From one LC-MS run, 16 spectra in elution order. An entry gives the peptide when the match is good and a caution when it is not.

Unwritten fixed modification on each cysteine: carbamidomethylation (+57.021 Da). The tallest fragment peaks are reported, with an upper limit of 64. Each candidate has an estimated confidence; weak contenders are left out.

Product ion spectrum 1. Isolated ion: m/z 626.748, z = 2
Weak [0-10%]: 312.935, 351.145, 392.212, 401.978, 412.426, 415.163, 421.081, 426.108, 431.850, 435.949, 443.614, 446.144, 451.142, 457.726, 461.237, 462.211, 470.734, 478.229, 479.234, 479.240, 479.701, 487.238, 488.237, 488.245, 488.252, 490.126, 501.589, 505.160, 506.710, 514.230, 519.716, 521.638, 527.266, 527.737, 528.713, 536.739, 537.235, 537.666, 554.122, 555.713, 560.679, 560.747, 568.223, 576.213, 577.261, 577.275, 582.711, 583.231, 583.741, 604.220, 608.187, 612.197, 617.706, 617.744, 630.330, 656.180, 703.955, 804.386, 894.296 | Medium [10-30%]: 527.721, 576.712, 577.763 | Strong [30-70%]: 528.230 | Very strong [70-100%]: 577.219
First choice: S[Phospho]HSGSSSPSPSR (confidence 0.60); alternatively SHS[Phospho]GSSSPSPSR (confidence 0.30)
Same sequence; the site is what is uncertain.
Assigned peaks (top candidate): b(4)-H3PO4 351.15; parent-H3PO4^2+ 577.76; parent-H2O^2+ 617.74; y(6) 630.33; y(8) 804.39; b(9) 894.30

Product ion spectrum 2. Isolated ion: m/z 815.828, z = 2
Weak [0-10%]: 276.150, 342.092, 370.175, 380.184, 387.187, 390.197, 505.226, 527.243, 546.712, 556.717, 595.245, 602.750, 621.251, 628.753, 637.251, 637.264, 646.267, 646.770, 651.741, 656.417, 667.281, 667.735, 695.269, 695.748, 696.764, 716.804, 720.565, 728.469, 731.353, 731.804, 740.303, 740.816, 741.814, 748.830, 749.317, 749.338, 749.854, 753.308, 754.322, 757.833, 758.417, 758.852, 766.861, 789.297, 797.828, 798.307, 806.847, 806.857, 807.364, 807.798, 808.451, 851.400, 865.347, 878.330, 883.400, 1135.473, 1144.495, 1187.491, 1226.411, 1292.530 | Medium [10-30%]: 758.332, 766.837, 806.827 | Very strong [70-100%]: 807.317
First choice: QISS[Phospho]EKEEDDNEK (confidence 0.98)
Intensity explained: 60%
Assigned peaks: y(2) 276.15; int. EKE 387.19; y(3) 390.20; y(4) 505.23; b(5)-H3PO4 527.24; y(10)-H3PO4^2+ 602.75; y(11)-H3PO4^2+ 646.27; y(10)^2+ 651.74; y(11)^2+ 695.27; b(6) 753.31; parent-H3PO4^2+ 766.84; parent-H2O^2+ 806.83; parent-NH3^2+ 807.32; b(7)-NH3 865.35; y(7) 878.33; y(9) 1135.47

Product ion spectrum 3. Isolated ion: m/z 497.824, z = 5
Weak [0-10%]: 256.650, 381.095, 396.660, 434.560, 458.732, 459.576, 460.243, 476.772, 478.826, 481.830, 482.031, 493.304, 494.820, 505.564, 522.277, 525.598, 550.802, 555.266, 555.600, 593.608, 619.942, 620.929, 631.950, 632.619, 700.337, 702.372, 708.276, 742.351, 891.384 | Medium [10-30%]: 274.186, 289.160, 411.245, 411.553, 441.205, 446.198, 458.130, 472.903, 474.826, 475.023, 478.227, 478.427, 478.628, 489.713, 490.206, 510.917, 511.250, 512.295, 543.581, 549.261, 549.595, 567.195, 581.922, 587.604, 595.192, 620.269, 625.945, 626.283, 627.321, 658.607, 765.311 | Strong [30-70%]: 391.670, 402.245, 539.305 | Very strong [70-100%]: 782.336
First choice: RVPRPPEREDS[Phospho]DNDDDTHVR (confidence 0.99)
Intensity explained: 26%
Assigned peaks: y(4)^2+ 256.65; y(2) 274.19; y(3) 411.25; b(10)^3+ 411.55; parent-H3PO4^5+ 478.23; parent-H3PO4^5+ iso1 478.43; parent-H3PO4^5+ iso2 478.63; parent-H3PO4^5+ iso3 478.83; b(12)^3+ 505.56; y(4) 512.30; b(13)^3+ 543.58; b(9)-NH3^2+ 550.80; b(14)^3+ 581.92; b(15)^3+ 620.27; y(5) 627.32; b(16)^3+ 658.61; b(11)^2+ 700.34; y(6) 742.35; y(15)-H3PO4^2+ 891.38

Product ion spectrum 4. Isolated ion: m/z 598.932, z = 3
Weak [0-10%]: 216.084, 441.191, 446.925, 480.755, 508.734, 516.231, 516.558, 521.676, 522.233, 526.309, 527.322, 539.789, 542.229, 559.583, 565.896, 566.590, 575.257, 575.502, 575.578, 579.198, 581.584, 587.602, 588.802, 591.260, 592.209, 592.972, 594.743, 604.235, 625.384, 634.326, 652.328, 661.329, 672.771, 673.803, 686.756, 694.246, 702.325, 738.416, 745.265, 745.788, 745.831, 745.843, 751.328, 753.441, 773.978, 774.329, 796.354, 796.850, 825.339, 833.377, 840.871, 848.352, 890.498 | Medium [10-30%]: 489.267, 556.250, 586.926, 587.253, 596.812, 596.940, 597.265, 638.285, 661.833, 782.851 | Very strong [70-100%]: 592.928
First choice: ETY[Phospho]ENTSHQVHTLR (confidence 0.99)
Intensity explained: 44%
Assigned peaks: y(8)-NH3^2+ 480.76; y(8)^2+ 489.27; b(8)^2+ 521.68; y(12)^3+ 522.23; y(4) 526.31; y(9)^2+ 539.79; parent-H2O^3+ 592.93; y(10)^2+ 596.81; y(5) 625.38; y(11)-H2O^2+ 652.33; y(11)^2+ 661.33; y(11)^2+ iso1 661.83; b(12)-NH3^2+ 745.79; y(6) 753.44; y(12)-NH3^2+ 774.33; y(12)^2+ 782.85; y(13)^2+ 833.38; y(7) 890.50

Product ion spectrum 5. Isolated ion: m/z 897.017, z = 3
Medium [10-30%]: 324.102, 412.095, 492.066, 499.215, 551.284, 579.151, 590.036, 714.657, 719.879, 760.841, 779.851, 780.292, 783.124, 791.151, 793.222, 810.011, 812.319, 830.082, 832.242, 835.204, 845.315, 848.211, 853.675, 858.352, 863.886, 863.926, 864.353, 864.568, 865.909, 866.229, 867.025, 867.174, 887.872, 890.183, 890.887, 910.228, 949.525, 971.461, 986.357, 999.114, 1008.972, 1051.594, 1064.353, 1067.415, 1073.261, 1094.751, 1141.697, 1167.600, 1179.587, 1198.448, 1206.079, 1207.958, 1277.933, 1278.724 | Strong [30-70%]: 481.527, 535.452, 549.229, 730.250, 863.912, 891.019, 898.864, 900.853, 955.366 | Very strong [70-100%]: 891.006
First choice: ES[Phospho]DHSRSSS[Phospho]PTAGPSTEGAEGPEEK (confidence 0.10); alternatively ESDHS[Phospho]RSSS[Phospho]PTAGPSTEGAEGPEEK (confidence 0.10); alternatively ESDHSRSS[Phospho]S[Phospho]PTAGPSTEGAEGPEEK (confidence 0.05); alternatively ESDHSRS[Phospho]SS[Phospho]PTAGPSTEGAEGPEEK (confidence 0.05)
Same sequence; the site is what is uncertain.
Assigned peaks (top candidate): b(13)^2+ 730.25; parent-H3PO4^3+ 864.35; parent-H2O^3+ 891.01; b(23)-H2O^2+ 1198.45

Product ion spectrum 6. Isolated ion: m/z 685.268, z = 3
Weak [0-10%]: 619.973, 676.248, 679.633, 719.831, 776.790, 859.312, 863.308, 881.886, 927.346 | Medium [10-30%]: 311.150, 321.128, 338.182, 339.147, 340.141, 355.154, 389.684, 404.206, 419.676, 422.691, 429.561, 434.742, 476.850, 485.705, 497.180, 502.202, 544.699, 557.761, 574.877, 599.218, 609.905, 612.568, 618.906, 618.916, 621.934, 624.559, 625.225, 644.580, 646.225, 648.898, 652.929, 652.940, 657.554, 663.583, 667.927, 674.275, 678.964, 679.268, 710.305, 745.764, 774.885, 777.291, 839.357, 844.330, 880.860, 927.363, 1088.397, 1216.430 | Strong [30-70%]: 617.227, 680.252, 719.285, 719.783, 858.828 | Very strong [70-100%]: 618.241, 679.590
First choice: SNHYDPEEDEEY[Phospho]YRK (confidence 0.65); alternatively SNHYDPEEDEEYY[Phospho]RK (confidence 0.25)
Same sequence; the site is what is uncertain.
Assigned peaks (top candidate): b(3)-H2O 321.13; y(4)^2+ 355.15; y(5)^2+ 419.68; b(4) 502.20; b(5)-H2O 599.22; b(5) 617.23; y(13)^3+ 618.24; parent-NH3^3+ 679.59; y(11)^2+ 776.79; y(11)^2+ iso1 777.29; b(10) 1216.43

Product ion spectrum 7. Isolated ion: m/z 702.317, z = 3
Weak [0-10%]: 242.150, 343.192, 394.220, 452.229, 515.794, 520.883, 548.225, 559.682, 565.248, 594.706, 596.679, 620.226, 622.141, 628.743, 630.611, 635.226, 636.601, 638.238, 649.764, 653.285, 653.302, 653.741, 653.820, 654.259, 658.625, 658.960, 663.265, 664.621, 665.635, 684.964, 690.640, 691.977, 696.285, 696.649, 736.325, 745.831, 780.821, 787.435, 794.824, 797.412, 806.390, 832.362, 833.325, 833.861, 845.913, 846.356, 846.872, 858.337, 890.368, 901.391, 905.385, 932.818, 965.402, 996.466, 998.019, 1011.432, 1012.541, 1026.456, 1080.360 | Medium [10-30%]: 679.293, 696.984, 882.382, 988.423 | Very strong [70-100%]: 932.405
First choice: LQTASDESY[Phospho]KDPTNIQSK (confidence 0.85)
Intensity explained: 34%
Assigned peaks: b(2) 242.15; b(3) 343.19; y(7)^2+ 394.22; y(17)^3+ 664.62; parent-NH3^3+ 696.65; parent-NH3^3+ iso1 696.98; y(12)-H2O^2+ 736.33; y(7) 787.44; b(8) 832.36; y(14)^2+ 846.36; y(16)^2+ 932.41; y(9)-H2O 1012.54

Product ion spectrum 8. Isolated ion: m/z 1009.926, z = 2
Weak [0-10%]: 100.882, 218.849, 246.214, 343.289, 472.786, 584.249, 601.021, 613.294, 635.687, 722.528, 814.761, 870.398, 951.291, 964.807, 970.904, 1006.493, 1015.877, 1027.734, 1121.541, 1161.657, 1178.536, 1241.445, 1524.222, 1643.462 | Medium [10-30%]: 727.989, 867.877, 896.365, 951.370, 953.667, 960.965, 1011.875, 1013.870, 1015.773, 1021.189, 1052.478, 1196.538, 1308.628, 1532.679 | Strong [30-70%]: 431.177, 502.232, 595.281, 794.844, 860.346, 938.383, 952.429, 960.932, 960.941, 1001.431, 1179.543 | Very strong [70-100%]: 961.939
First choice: LDSDQQHNLQEHSTTS[Phospho]V (confidence 0.50); alternatively LDSDQQHNLQEHSTT[Phospho]SV (confidence 0.25); alternatively LDSDQQHNLQEHST[Phospho]TSV (confidence 0.15)
Same sequence; the site is what is uncertain.
Assigned peaks (top candidate): b(4) 431.18; y(6)-H3PO4 613.29; y(13)^2+ 794.84; b(15)^2+ 867.88; y(8)-H3PO4 870.40; b(8) 938.38; b(16)^2+ 951.37; parent-H3PO4^2+ 960.94; parent-NH3^2+ 1001.43; b(10) 1179.54; b(13) 1532.68

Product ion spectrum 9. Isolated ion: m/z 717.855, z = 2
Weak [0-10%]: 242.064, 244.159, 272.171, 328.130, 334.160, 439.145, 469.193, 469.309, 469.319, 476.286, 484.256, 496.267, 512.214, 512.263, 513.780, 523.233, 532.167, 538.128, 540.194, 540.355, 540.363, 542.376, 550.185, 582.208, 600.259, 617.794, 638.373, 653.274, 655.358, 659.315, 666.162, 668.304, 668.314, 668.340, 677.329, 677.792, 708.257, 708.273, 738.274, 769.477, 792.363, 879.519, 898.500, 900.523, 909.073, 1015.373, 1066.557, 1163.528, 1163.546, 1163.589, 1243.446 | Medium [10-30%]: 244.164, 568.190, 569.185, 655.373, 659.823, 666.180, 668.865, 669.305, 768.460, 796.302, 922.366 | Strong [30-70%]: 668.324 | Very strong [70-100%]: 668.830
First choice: SILAKPSSS[Phospho]PDPR (confidence 0.60); alternatively SILAKPSS[Phospho]SPDPR (confidence 0.20); alternatively SILAKPS[Phospho]SSPDPR (confidence 0.10)
Same sequence; the site is what is uncertain.
Assigned peaks (top candidate): y(2) 272.17; y(4) 484.26; y(10)-H3PO4^2+ 512.26; y(11)^2+ 617.79; parent-H3PO4^2+ 668.87; y(6) 738.27; y(8) 922.37; b(11) 1163.53

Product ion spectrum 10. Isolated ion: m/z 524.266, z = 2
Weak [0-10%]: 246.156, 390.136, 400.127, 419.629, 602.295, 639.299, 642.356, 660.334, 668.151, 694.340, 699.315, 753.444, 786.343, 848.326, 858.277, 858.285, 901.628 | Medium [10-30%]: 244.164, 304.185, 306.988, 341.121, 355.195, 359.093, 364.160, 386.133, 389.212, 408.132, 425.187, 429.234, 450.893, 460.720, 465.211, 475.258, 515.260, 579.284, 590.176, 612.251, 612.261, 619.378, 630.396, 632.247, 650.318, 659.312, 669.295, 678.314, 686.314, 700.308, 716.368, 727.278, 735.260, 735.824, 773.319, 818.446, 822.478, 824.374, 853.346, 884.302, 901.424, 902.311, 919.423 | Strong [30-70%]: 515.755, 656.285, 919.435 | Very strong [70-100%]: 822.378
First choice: KPYGVLY[Phospho]K (confidence 0.99)
Intensity explained: 26%
Assigned peaks: b(3) 389.21; y(2) 390.14; parent-H2O^2+ 515.26; parent-NH3^2+ 515.76; y(4) 602.30; y(5) 659.31; y(6) 822.38; b(7) 901.42; y(7) 919.44

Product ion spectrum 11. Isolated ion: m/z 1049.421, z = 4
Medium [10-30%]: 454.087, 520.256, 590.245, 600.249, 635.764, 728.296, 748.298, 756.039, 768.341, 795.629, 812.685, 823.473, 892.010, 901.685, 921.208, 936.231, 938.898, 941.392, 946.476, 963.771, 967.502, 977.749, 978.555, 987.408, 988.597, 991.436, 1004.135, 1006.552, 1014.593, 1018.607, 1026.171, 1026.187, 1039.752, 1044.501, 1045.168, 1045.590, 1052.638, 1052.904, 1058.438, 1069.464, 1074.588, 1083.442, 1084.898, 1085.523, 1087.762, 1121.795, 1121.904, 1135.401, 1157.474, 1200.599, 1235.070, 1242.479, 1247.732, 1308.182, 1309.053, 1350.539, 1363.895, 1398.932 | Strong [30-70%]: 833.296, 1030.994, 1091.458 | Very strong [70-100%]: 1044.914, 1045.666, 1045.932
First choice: not identified

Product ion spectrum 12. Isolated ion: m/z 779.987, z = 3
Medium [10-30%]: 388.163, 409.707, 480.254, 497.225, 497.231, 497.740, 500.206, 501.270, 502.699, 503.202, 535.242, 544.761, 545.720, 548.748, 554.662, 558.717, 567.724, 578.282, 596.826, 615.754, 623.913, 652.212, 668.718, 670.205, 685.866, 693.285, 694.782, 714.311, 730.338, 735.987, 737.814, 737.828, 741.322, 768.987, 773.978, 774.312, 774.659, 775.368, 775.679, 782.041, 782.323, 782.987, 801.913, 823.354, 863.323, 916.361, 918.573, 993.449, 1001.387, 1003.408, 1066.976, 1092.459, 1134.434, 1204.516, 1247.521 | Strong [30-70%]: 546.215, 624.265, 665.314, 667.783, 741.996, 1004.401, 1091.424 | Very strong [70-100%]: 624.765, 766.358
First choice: RDDIEDGDSMISS[Phospho]ATSDTGSAK (confidence 0.85)
Intensity explained: 50%
Assigned peaks: y(11)-H3PO4^2+ 497.23; y(10)^2+ 502.70; y(10)^2+ iso1 503.20; y(11)^2+ 546.22; b(10)-H2O^2+ 558.72; b(10)^2+ 567.72; y(6) 578.28; b(11)-NH3^2+ 615.75; b(11)^2+ 624.27; y(7) 665.31; b(12)^2+ 667.78; b(14)-H3PO4^2+ 737.81; y(8) 766.36; parent-H2O^3+ 773.98; parent-NH3^3+ 774.31; b(8) 916.36; y(11)-H3PO4 993.45; b(9) 1003.41; y(10) 1004.40; y(11) 1091.42; b(10) 1134.43; y(12) 1204.52; b(11) 1247.52

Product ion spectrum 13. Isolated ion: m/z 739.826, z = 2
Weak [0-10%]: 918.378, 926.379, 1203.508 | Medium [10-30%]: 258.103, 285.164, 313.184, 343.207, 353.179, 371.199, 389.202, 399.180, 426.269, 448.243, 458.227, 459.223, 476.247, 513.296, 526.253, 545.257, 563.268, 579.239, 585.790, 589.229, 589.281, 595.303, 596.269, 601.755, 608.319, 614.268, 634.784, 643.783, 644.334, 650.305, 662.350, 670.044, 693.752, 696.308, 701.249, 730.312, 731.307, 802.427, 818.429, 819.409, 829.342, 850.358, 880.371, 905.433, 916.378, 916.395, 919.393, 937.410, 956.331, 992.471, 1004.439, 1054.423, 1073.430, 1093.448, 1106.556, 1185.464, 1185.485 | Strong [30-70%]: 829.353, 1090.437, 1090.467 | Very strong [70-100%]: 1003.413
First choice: SSTLSSSSMSLS[Phospho]PK (confidence 0.95)
Intensity explained: 45%
Assigned peaks: b(3)-H2O 258.10; y(3)-H3PO4 313.18; b(4)-H2O 371.20; b(4) 389.20; y(4)-H3PO4 426.27; b(5)-H2O 458.23; y(5)-H3PO4 513.30; b(6)-H2O 545.26; b(6) 563.27; y(12)-H2O^2+ 643.78; y(6)-H3PO4 644.33; b(7) 650.31; y(13)^2+ 696.31; parent-NH3^2+ 731.31; y(7) 829.35; b(9)-H2O 850.36; y(9)-H3PO4 905.43; y(8) 916.38; b(10)-H2O 937.41; y(10)-H3PO4 992.47; y(9) 1003.41; y(10)-NH3 1073.43; y(10) 1090.44

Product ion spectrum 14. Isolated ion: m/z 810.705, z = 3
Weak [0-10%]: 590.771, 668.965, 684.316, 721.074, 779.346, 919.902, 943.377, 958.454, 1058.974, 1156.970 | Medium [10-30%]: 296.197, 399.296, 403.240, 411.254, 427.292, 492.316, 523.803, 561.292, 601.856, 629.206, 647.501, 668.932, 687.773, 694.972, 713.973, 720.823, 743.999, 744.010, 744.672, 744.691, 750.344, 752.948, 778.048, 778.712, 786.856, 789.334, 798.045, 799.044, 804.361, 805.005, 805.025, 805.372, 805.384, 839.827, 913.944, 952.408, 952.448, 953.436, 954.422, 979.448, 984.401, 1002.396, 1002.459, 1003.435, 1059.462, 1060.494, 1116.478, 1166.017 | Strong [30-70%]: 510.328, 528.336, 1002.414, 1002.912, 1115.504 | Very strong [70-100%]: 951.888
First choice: VTLLTPAGATGSGGGTSGDSS[Phospho]KGEDK (confidence 0.25); alternatively VTLLTPAGATGSGGGTSGDS[Phospho]SKGEDK (confidence 0.20); alternatively VTLLTPAGATGSGGGTS[Phospho]GDSSKGEDK (confidence 0.05)
Same sequence; the site is what is uncertain.
Assigned peaks (top candidate): b(3)-H2O 296.20; a(4) 399.30; b(4) 427.29; b(5)-H2O 510.33; b(5) 528.34; y(24)^3+ 744.00; parent-H3PO4^3+ 778.05; parent-NH3^3+ 805.03; y(21)-NH3^2+ 943.38; y(21)^2+ 951.89; y(22)-H3PO4^2+ 953.44; y(9) 1002.40; y(22)^2+ 1002.41; y(22)^2+ iso1 1002.91; y(23)^2+ 1058.97; y(24)^2+ 1115.50; y(25)^2+ 1166.02

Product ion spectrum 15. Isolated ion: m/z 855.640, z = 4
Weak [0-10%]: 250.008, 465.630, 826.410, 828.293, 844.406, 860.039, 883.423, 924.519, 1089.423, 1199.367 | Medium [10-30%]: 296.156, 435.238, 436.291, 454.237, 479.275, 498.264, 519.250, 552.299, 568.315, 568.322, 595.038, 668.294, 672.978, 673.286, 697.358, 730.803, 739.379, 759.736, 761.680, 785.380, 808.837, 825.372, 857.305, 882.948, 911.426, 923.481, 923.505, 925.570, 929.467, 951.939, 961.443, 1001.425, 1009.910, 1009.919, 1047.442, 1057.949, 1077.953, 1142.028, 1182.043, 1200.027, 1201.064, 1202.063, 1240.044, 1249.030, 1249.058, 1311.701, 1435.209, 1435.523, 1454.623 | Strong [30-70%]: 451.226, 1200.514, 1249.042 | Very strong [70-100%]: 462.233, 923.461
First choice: GTEPS[Phospho]PGGTPQPSRPVS[Phospho]PAGPPEGVPEEAQPPR (confidence 0.30); alternatively GTEPSPGGT[Phospho]PQPSRPVS[Phospho]PAGPPEGVPEEAQPPR (confidence 0.10); alternatively GTEPS[Phospho]PGGTPQPS[Phospho]RPVSPAGPPEGVPEEAQPPR (confidence 0.05)
Same sequence; the site is what is uncertain.
Assigned peaks (top candidate): y(8)^2+ 462.23; y(4)-H2O 479.28; y(5) 568.32; y(6) 697.36; y(7) 826.41; y(8) 923.46; b(21)^2+ 1057.95; b(11) 1089.42; b(25)-H2O^2+ 1240.04; b(25)^2+ 1249.04

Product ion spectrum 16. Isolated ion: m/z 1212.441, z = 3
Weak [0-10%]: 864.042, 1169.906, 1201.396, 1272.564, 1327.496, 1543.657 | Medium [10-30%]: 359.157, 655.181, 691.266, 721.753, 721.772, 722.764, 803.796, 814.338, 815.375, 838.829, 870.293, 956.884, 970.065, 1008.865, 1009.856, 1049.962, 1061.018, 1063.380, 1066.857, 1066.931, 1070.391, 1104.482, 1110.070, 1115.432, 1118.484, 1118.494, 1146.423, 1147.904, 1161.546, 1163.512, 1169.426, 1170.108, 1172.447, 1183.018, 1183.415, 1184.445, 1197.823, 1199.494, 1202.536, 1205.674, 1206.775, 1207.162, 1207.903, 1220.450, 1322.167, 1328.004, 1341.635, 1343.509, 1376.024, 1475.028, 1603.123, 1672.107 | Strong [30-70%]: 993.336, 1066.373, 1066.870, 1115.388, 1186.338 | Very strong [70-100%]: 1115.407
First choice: [Acetyl]-SYPADDYESEAAYDPYAY[Phospho]PSDY[Phospho]DMHTGDPK (confidence 0.45); alternatively [Acetyl]-SYPADDYESEAAYDPY[Phospho]AYPSDY[Phospho]DMHTGDPK (confidence 0.35)
Same sequence; the site is what is uncertain.
Assigned peaks (top candidate): b(6) 691.27; y(12)^2+ 721.77; y(14)-NH3^2+ 870.29; y(16)^2+ 1008.87; y(17)^2+ 1066.37; y(17)^2+ iso1 1066.87; b(9) 1070.39; y(18)^2+ 1147.90; y(29)^3+ 1169.43; y(19)^2+ 1183.42; parent-NH3^3+ 1206.78; y(28)^2+ 1672.11

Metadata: Material from Homo sapiens was analysed. Experimental condition: strain: HEK293T; material: cell lysate; extract: TiO2 phosphopeptide enrichment. Proteins were cut into peptides with trypsin.